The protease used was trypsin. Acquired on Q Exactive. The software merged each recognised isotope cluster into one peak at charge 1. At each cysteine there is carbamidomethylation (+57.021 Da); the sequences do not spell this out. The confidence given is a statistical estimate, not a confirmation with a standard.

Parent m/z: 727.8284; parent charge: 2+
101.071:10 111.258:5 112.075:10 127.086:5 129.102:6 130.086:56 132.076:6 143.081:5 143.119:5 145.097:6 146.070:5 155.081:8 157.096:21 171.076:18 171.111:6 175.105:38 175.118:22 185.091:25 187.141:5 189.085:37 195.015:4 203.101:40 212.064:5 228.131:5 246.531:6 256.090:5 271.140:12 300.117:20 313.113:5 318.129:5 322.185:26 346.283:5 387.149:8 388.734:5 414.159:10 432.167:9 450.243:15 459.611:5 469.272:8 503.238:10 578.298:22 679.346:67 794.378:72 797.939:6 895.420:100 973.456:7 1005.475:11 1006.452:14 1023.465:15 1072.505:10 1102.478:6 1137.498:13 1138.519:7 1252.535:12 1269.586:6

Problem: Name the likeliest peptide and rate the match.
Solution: TTDNQTDTQQFR
Assignment confidence: very strong, 99%

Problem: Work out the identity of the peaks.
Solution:
| m/z | ion |
|---|---|
| 895.420 | y(7) |
| 794.378 | y(6) |
| 679.346 | y(5) |
| 203.101 | b(2) |
| 175.105 | a(2) |
| 322.185 | y(2) |
| 185.091 | b(2)-H2O |
| 175.118 | y(1) |
| 578.298 | y(4) |
| 300.117 | b(3)-H2O |
| 1023.465 | y(8) |
| 450.243 | y(3) |
| 1006.452 | y(8)-NH3 |
| 1137.498 | y(9) |
| 1252.535 | y(10) |
| 1005.475 | y(8)-H2O |
| 101.071 | Q immonium |
| 414.159 | b(4)-H2O |
| 503.238 | y(8)-H2O 2+ |
| 432.167 | b(4) |
| 318.129 | b(3) |

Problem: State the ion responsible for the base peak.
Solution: That peak, m/z 895.420, is y(7): the last 7 residues (TDTQQFR), charge 1+.

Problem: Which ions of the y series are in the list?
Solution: y1, y2, y3, y4, y5, y6, y7, y8, y9 and y10.

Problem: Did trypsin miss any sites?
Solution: Missed sites: 0.

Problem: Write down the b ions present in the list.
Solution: b2, b3 and b4.